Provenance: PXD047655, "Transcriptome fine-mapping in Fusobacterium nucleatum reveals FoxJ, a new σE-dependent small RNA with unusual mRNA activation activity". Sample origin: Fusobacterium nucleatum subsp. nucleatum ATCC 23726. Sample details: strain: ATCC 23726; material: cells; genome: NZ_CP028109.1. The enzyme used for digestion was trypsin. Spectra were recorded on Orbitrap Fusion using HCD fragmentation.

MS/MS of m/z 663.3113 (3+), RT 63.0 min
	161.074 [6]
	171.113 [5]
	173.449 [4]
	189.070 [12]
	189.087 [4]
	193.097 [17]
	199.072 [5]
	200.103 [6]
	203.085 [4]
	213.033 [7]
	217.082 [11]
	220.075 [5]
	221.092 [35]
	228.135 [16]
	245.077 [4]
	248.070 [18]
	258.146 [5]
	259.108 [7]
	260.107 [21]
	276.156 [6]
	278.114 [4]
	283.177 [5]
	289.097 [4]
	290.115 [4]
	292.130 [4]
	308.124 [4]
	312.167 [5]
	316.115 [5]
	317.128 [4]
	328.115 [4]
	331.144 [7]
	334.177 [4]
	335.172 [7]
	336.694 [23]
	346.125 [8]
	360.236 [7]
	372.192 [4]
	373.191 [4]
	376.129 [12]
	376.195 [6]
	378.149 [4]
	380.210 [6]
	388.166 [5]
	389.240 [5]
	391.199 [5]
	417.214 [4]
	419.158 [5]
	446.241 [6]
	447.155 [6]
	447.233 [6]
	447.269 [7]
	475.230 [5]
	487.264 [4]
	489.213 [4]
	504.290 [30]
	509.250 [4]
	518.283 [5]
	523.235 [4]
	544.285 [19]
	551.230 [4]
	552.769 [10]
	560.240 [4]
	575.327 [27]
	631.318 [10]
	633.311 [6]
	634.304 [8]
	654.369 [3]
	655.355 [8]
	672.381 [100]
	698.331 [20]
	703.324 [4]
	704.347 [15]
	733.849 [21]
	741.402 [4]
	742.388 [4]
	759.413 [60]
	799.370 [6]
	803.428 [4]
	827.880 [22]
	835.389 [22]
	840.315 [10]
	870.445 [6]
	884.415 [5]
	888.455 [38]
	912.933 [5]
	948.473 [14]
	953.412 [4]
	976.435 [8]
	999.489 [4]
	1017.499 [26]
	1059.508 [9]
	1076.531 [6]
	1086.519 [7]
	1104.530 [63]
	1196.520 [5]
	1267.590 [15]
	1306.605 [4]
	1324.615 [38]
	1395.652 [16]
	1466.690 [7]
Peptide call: YGIGMAAGYSEESPAGSGRK
Chance of being right: 99%
Elemental formula: C84H130N24O30S
Theoretical neutral mass: 1986.9105 Da
Precursor error: +0.8 ppm
Cleavages seen: 17 of 19
Species: Fusobacterium nucleatum
Residues whose order the peaks leave open: G18-K20
Assignments:
672.381: y(7)
1104.530: y(11)
759.413: y(8)
888.455: y(9)
1324.615: y(13)
221.092: b(2)
504.290: y(5)
575.327: y(6)
1017.499: y(10)
336.694: y(7) 2+
827.880: y(17) 2+
260.107: int GMA
733.849: y(15) 2+
698.331: y(14) 2+
193.097: a(2)
1395.652: y(14)
228.135: int GIG
1267.590: y(12)
189.070: int GM
217.082: int SE
552.769: y(11) 2+
655.355: y(7)-NH3
634.304: y(12) 2+
346.125: int SEE
1466.690: y(15)
1086.519: y(11)-H2O
360.236: y(3)
447.269: y(4)
331.144: int GMAA
870.445: y(9)-H2O
161.074: int GM-CO
799.370: y(16) 2+
200.103: int AAG
380.210: y(8) 2+
199.072: int SE-H2O
884.415: y(18) 2+
171.113: int GI
912.933: y(19) 2+
391.199: b(4)
703.324: b(8)-H2O
328.115: int SEE-H2O
953.412: b(10)-H2O
203.085: b(2)-H2O
999.489: y(10)-H2O
373.191: b(4)-H2O
308.124: int GYS
741.402: y(8)-H2O
487.264: y(5)-NH3
189.087: int SE-CO
1306.605: y(13)-H2O
334.177: b(3)
509.250: y(10) 2+
290.115: int GYS-H2O
742.388: y(8)-NH3
292.130: int AGY
654.369: y(7)-H2O
Another precursor seems to contribute: SC(cam)QLMADEIEK, 2+, precursor 662.30. Ions: b(2) 248.070, y(2) 276.156, b(3) 376.129, y(3) 389.240, b(4) 489.213, y(4) 518.283, y(5) 633.311, y(6) 704.347, y(7) 835.389, y(8) 948.473, y(9) 1076.531